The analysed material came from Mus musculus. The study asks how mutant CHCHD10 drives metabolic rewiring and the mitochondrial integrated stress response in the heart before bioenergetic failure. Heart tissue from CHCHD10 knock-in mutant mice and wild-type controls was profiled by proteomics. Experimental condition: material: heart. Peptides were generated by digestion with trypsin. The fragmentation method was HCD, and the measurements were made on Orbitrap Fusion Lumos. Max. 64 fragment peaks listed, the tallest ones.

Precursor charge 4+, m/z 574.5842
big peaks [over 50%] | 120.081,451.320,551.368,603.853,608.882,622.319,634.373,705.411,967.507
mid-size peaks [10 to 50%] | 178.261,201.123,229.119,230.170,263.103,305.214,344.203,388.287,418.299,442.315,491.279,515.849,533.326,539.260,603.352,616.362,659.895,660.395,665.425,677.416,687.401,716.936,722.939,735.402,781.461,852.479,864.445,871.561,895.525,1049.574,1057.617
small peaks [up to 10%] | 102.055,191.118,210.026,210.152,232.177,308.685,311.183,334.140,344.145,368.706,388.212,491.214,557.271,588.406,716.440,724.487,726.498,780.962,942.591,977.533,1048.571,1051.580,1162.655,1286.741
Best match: (tmtpro)-ADMIELLGPRPFAEK(tmtpro) [confident]
PTMs: a TMTpro tag on the N-terminus and a TMTpro tag on K15
Chemical formula: C92[13C]14H173N21[15N]4O28S
Bond coverage: 8 of 14
Neutral mass: 2294.308 Da
Order not shown by the fragments: A1-D2, G8-R10, P11-E14
Fragment matches: 102.06 -> imm E, 120.08 -> imm F, 305.21 -> intact tag, 311.18 -> int(GPR), 451.32 -> y1, 491.28 -> b2, 603.35 -> y8++, 603.85 -> y8++ M+1, 622.32 -> b3, 634.37 -> y3-NH3, 659.90 -> y9++, 716.44 -> y10++, 735.40 -> b4, 780.96 -> y11++, 864.45 -> b5, 895.53 -> y5, 977.53 -> b6